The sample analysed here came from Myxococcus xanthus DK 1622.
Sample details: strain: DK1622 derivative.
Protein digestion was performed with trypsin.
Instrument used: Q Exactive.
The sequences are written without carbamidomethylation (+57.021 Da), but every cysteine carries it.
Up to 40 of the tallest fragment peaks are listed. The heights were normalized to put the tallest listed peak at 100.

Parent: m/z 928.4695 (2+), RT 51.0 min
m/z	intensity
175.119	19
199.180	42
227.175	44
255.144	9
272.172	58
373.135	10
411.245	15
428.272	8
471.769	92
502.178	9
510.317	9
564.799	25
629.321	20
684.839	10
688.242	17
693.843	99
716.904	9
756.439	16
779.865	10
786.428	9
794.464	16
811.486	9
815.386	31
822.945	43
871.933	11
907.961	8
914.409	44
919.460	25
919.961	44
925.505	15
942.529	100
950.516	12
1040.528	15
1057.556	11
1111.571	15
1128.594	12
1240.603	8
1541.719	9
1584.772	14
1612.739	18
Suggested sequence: ILAGDEEADMGNIVRPR (confidence 99%)
Chemical formula: C77H130N24O27S | Calculated mass: 1854.9258 Da | Explained intensity: 87% | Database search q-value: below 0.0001 | Stretches of unproven order: G4-D5, G11-V14
Fragment matches:
175.119	19	y1
199.180	42	a2
227.175	44	b2
255.144	9	y2-NH3
272.172	58	y2
373.135	10	AGDE internal
411.245	15	y3-NH3
428.272	8	y3
471.769	92	y8++
502.178	9	unassigned
510.317	9	y4-NH3
564.799	25	y10++
629.321	20	y11++
684.839	10	y12-H2O++
688.242	17	unassigned
693.843	99	y12++
716.904	9	unassigned
756.439	16	unassigned
779.865	10	y14++
786.428	9	unassigned
794.464	16	y7-NH3
811.486	9	y7
815.386	31	y15++
822.945	43	unassigned
871.933	11	y16++
907.961	8	unassigned
914.409	44	b9
919.460	25	prec-H2O++
919.961	44	prec-NH3++
925.505	15	y8-NH3
942.529	100	y8
950.516	12	unassigned
1040.528	15	y9-NH3
1057.556	11	y9
1111.571	15	y10-NH3
1128.594	12	y10
1240.603	8	y11-NH3
1541.719	9	unassigned
1584.772	14	b15
1612.739	18	y15-NH3